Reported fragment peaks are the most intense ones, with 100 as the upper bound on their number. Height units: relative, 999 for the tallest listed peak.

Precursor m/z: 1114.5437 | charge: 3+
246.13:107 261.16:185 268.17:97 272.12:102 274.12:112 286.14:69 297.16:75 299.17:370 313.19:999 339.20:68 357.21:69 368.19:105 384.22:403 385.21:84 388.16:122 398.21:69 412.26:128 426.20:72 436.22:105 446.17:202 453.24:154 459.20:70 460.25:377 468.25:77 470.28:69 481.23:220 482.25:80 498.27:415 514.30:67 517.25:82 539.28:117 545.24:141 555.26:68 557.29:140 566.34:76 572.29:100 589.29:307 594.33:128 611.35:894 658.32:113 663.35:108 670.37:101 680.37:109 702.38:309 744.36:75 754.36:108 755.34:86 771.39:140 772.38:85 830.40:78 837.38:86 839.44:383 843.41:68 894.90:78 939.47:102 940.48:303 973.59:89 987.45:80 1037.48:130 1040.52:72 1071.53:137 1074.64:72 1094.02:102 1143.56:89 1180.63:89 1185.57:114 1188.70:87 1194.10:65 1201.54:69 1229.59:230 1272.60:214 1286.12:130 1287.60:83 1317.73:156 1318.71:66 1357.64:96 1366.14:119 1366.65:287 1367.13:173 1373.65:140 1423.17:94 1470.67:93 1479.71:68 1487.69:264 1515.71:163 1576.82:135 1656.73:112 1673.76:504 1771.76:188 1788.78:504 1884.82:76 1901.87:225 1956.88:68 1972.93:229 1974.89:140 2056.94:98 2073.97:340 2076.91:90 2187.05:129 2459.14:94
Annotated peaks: y2 +NK (261.16), y4 +AQ (460.25), y5 +E (589.29), y6 +L (702.38), y7 +H (839.44), y8 +T (940.48), y9 +M (1071.53), y10 +N (1185.57), y11 +S (1272.60), y12 +T (1373.65), y13 +N (1487.69), y13^2 (744.36), y15 +GE (1673.76), y15^2 (837.38), y16 +D (1788.78), y16^2 (894.90), y17 +I (1901.87), y18 +A (1972.93), y19 +T (2073.97), y19^2 (1037.48), y20 +I (2187.05), y20^2 (1094.02), y21^2 +V (1143.56), y23^2 +GD (1229.59), y24^2 +I (1286.12), y25^2 +C[+57.0215] (1366.14), y27^2 +NL (1479.71), b3 +[+57.0215]-AAI (313.19), b4 +A (384.22), b5 +N (498.27), b6 +L (611.35), b7 +C[+57.0215] (771.39), y5-H2O^2 (286.14), y13-NH3 (1470.67), y15-NH3 (1656.73), y16-NH3 (1771.76), y17-NH3 (1884.82), y19-NH3 (2056.94), y25-NH3^2 (1357.64), b5-NH3 (481.23), b6-NH3 (594.33), b7-NH3 (754.36), a5 (470.28), internal LC[+57.0215]-CO (246.13), internal GDV (272.12), internal LC[+57.0215] (274.12), internal IAN (299.17), internal IGDV (385.21), internal NLC[+57.0215] (388.16), internal IANL (412.26), internal C[+57.0215]IGD (446.17), internal ANLC[+57.0215] (459.20), y25^2 13C (1366.65)
Suggested sequence: [+57.0215]-AAIANLC[+57.0215]IGDVITAIDGENTSNMTHLEAQNK, 0.65
Measured neutral mass: 3340.609 Da

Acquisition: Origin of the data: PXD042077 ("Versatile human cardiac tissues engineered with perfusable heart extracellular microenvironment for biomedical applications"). Taxonomy: Sus scrofa domesticus. The sample: material: decellularized heart extracellular matrix hydrogel. Protease used: trypsin. Spectra from Q Exactive HF, fragmentation method HCD.